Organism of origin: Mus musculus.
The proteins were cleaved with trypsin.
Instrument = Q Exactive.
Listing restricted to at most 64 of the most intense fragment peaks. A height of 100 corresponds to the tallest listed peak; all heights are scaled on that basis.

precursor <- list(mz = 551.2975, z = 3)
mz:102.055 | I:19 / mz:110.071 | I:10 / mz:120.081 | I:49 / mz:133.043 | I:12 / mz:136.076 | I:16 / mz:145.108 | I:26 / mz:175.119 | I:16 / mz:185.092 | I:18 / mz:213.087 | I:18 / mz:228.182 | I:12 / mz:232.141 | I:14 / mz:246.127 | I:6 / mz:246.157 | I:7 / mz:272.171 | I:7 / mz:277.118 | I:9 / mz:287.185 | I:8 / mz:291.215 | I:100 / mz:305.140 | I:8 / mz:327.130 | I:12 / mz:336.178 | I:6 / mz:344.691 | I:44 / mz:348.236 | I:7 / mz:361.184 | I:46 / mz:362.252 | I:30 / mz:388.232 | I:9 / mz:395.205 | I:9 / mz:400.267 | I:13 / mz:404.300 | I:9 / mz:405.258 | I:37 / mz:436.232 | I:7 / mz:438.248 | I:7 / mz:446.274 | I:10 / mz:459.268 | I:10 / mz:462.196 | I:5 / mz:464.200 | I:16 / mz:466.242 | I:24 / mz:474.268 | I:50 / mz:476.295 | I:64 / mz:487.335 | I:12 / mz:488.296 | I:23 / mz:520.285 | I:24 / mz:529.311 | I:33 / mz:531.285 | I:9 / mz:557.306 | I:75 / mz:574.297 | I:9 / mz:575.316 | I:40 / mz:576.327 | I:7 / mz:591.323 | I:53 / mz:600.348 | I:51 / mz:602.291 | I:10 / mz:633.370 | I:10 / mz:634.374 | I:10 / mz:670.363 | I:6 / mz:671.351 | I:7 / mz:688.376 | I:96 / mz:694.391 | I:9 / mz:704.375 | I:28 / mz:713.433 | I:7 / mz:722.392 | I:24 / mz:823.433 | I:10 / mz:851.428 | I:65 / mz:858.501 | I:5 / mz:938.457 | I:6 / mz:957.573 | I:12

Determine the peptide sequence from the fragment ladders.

The precursor m/z of 551.2975 at charge 3+ translates to a neutral mass of 1650.871 Da.

Reading from the C-terminal end, the y series starts at water plus a proton (19.018):
y1 291.215: +272.197 = K(+144.10)
y2 362.252: +71.037 = A
y3 476.295: +114.043 = N
y4 591.323: +115.028 = D
y5 688.376: +97.053 = P
Remaining mass between the last y ion and MH+: 963.50 = a stretch of undetermined residues

b-ion series, N-terminus onward, starting at 1.007 (a proton):
b1 232.141: +231.134 = S with the terminal +144.10
b2 361.184: +129.043 = E
b3 474.268: +113.084 = L/I
b4 575.316: +101.048 = T
b6 851.428: +276.112 = possibly E + F

From b 851.428, y 688.376 and the neutral mass: 113.08 = L/I

Sequence with mass gaps: (itraq4)-SELT[276.112 Da]LPDNAK(itraq4). L = Leu or Ile.

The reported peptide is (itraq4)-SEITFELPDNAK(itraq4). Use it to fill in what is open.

The gap of 276.112 is FE, calculated 276.111.
Peptide mass: 1650.871 Da (calculated).

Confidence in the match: 99%
Assigned peaks:
102.06 → immonium E
120.08 → immonium F
145.11 → cleaved tag
185.09 → int. PD-CO
213.09 → int. PD
232.14 → b1
277.12 → int. FE
291.22 → y1
327.13 → int. PDN
336.18 → y5-NH3²⁺
344.69 → y5²⁺
361.18 → b2
362.25 → y2
446.27 → a3
459.27 → y3-NH3
474.27 → b3
476.30 → y3
557.31 → b4-H2O
574.30 → y4-NH3
575.32 → b4
591.32 → y4
670.36 → y5-H2O
671.35 → y5-NH3
688.38 → y5
704.38 → b5-H2O
823.43 → a6
851.43 → b6